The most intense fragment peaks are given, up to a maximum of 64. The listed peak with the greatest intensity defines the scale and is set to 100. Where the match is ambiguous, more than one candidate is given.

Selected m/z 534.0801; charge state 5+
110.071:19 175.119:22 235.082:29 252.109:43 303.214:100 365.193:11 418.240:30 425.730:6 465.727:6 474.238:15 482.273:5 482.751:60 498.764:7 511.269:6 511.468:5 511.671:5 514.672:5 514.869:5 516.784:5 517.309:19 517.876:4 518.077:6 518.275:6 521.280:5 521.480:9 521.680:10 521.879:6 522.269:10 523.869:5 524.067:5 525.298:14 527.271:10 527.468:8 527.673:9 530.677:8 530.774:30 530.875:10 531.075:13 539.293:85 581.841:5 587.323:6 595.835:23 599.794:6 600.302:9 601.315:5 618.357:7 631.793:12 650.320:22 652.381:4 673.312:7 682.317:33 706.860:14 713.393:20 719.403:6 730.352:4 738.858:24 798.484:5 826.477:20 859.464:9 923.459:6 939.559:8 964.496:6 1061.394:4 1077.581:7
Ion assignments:
175.119	y(1)+ +R
303.214	y(2)+ +K
418.240	y(3)+ +D
517.309	y(4)+ +V
618.357	y(5)+ +T
719.403	y(6)+ +T
923.459	y(8)+ +GM(+15.99)
631.793	y(11)++ +SDH
682.317	y(12)++ +T
738.858	y(13)++ +I
511.269	y(22)^5
252.109	b(2)+ +NH
365.193	b(3)+ +L
425.730	b(7)++
964.496	b(8)+ +N
482.751	b(8)++
1077.581	b(9)+ +L
539.293	b(9)++
595.835	b(10)++ +I
652.381	b(11)++ +I
859.464	y(8)-CH4SO+
599.794	y(11)-CH4SO++
650.320	y(12)-CH4SO++
673.312	y(12)-H2O++
706.860	y(13)-CH4SO++
730.352	y(13)-NH3++
235.082	b(2)-NH3+
474.238	b(8)-NH3++
587.323	b(10)-NH3++
521.280	p-CH4SO^5
530.677	p-NH3^5
110.071	immonium H
511.468	y(22)^5 isotope
511.671	y(22)^5 2nd isotope
521.480	p-CH4SO^5 isotope
521.680	p-CH4SO^5 2nd isotope
521.879	p-CH4SO^5 3rd isotope
530.875	p-NH3^5 isotope
531.075	p-NH3^5 2nd isotope
Suggested sequence: NHLTDRLNLIITSDHGM(+15.99)TTVDKR, probability 99%
Formula: C111H188N36O38S; Monoisotopic mass: 2665.3606 Da; Precursor error: +1.3 ppm; Intensity explained: 77%; Cleavages seen: 16 of 22; Organism: Homo sapiens; Order taken from the database: T4-L7, S13-H15, G16-M17

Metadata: This one is from Homo sapiens. The protease here was trypsin. Note that fragmentation was by HCD.